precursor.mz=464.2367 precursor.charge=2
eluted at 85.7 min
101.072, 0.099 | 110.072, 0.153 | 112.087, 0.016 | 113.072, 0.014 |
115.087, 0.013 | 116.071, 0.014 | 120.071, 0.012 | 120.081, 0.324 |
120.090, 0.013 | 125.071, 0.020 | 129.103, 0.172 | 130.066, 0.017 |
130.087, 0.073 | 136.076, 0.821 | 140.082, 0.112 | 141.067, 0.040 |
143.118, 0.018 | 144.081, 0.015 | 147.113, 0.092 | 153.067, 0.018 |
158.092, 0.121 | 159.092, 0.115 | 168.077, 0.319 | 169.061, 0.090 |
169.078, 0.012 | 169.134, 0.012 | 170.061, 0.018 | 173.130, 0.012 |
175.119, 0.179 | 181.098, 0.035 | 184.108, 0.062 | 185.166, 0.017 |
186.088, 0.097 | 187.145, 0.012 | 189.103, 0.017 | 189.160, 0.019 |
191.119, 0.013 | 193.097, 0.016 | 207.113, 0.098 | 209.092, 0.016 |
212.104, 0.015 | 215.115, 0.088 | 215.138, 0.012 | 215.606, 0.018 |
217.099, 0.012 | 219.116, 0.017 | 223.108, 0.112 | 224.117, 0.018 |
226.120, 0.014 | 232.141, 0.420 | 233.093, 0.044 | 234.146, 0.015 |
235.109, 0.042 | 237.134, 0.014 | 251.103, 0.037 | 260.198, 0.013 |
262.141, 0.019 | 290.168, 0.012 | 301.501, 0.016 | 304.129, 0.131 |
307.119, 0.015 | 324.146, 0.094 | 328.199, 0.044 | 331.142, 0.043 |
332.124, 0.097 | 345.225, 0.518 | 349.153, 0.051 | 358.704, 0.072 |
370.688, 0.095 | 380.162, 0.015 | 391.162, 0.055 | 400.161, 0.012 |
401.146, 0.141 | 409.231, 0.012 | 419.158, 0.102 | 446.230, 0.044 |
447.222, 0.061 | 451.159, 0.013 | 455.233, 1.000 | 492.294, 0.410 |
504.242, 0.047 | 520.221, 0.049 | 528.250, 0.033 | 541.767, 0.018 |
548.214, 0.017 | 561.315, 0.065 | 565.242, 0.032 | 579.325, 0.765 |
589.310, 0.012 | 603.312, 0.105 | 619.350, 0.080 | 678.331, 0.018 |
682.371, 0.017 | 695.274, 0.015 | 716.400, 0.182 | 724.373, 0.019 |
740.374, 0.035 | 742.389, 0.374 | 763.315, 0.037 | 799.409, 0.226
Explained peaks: 101.072 = a1 | 112.087 = immonium R-NH3 | 120.081 = immonium F | 136.076 = immonium Y | 158.092 = a2 | 168.077 = b2-H2O | 169.061 = b2-NH3 | 175.119 = y1 | 186.088 = b2 | 207.113 = internal-SF-CO | 215.115 = y2-NH3 | 217.099 = internal-SF-H2O | 223.108 = internal-YS-CO | 232.141 = y2 | 233.093 = internal-YS-H2O | 235.109 = internal-SF | 251.103 = internal-YS | 290.168 = y5 2+ | 328.199 = y3-NH3 | 331.142 = b3-H2O | 332.124 = b3-NH3 | 345.225 = y3 | 349.153 = b3 | 419.158 = b4-NH3 | 455.233 = prec-H2O 2+ | 492.294 = y4 | 561.315 = y5-H2O | 565.242 = b5-H2O | 579.325 = y5 | 678.331 = b6-H2O | 724.373 = y6-H2O | 742.389 = y6 | 799.409 = y7
Candidates:
1) QGYSFLGR: 0.99
Bond coverage: 7 of 7
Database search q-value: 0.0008
From protein: 28S rRNA (cytosine-C(5))-methyltransferase (NSUN5, A0A8V1AML9)
Position in protein: 157-164
Precursor neutral mass: 926.459 Da
Order not shown by the fragments: none

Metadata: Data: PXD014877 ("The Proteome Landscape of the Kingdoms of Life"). Conditions of this sample: organism: Gallus gallus; fraction: high-pH fraction 7. The digest was prepared with trypsin. The instrument was Q Exactive, and the fragmentation method was HCD.